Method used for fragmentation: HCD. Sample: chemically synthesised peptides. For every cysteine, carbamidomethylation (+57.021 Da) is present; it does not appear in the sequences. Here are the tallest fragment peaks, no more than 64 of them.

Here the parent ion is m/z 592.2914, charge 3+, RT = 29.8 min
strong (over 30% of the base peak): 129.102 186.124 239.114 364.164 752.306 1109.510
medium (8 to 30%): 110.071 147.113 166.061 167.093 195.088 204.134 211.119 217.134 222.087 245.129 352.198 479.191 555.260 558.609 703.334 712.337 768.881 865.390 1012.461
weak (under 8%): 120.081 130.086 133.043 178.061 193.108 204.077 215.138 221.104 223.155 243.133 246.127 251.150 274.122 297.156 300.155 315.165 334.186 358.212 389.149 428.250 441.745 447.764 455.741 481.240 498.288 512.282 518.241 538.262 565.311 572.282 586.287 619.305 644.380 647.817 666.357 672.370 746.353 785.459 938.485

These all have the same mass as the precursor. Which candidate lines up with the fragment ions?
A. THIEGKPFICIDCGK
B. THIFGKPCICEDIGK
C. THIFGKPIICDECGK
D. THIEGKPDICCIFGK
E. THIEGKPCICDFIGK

Final answer: A, THIEGKPFICIDCGK.

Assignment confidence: confident, 99%
Peak assignments:
b2	239.11
y9	1109.51
y1-H2O	129.10
y6	752.31
y2-H2O	186.12
y3	364.16
b3	352.20
y14^3	558.61
y7	865.39
y13^2	768.88
y4	479.19
y9^2	555.26
PF-CO internal	217.13
PF internal	245.13
a2	211.12
y12^2	712.34
y2	204.13
y8	1012.46
immonium H	110.07
y12-H2O^2	703.33
y1	147.11
y11^2	647.82
IE-CO internal	215.14
b4	481.24
b2-H2O	221.10
PFICID internal	746.35
HI-CO internal	223.16
IE internal	243.13
EGK-H2O internal	297.16
b6	666.36
HI internal	251.15
IC-CO internal	246.13
PFI internal	358.21
immonium F	120.08
EGK internal	315.17
b8^2	455.74
CID internal	389.15
y1-NH3	130.09
IC internal	274.12
IEGK internal	428.25
IEG internal	300.16
immonium C(cam)	133.04
PFIC internal	518.24
b5	538.26
b3-H2O	334.19
y10^2	619.31
b9^2	512.28
parent-H2O^3	586.29